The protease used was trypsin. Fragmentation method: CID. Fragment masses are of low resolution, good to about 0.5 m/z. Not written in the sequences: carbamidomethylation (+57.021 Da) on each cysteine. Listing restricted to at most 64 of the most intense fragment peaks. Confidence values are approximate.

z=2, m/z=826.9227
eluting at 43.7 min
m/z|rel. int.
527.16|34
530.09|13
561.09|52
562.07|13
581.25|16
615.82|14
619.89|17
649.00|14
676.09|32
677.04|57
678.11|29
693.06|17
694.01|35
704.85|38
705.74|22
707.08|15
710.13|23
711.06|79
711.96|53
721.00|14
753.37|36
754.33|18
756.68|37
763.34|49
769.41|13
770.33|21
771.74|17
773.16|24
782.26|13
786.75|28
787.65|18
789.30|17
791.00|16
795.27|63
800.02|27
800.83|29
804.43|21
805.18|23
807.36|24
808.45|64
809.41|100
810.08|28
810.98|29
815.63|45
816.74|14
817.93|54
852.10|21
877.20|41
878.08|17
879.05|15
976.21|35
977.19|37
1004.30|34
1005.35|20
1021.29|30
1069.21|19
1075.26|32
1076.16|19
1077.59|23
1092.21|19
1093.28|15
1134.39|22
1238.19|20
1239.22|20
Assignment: FPGLYVVNSDGSNKR
Conf.: confident
Elemental formula: C73H113N21O23; Error: -0.6 ppm; Cleavages seen: 9 of 14; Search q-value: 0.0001; Residues whose order the peaks leave open: G3-L4, G11-R15
Peak labels:
  561.09 y5
  676.09 y6 +D
  763.34 y7 +S
  877.20 y8 +N
  976.21 y9 +V
  1075.26 y10 +V
  1238.19 y11 +Y
  704.85 y13(2+) +GL
  753.37 y14(2+) +P
  677.04 b6
  977.19 b9 +VNS
  1092.21 b10 +D
  817.93 precursor-H2O(2+)
  562.07 y5 isotope
  678.11 b6 isotope
  878.08 y8 isotope
  1076.16 y10 isotope
  1093.28 b10 isotope